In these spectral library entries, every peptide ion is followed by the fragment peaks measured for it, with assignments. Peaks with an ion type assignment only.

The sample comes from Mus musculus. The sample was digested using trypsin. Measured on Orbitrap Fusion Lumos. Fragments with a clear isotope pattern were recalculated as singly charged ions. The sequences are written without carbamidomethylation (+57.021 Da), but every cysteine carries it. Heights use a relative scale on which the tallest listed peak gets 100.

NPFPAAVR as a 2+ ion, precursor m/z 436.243
[120.081, 8] [imm(F)] [175.119, 2] [y1] [184.108, 3] [a2] [195.076, 3] [b2-NH3] [212.102, 4] [b2]
[217.133, 5] [PF-CO internal] [245.128, 4] [PF internal] [341.160, 2] [b3-H2O] [342.144, 11] [b3-NH3] [345.224, 2] [y3]
[359.170, 8] [b3] [416.260, 7] [y4] [496.287, 2] [y5-NH3] [513.313, 100] [y5] [660.381, 19] [y6]
[757.434, 6] [y7]
Probability: 0.99

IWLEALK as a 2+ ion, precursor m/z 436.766
[147.113, 6] [y1] [159.092, 6] [imm(W)] [260.197, 6] [y2] [272.175, 27] [a2] [300.170, 19] [b2]
[331.233, 10] [y3] [371.709, 5] [y6-NH3^2+] [460.277, 12] [y4] [573.360, 100] [y5] [759.439, 98] [y6]
Probability: 0.98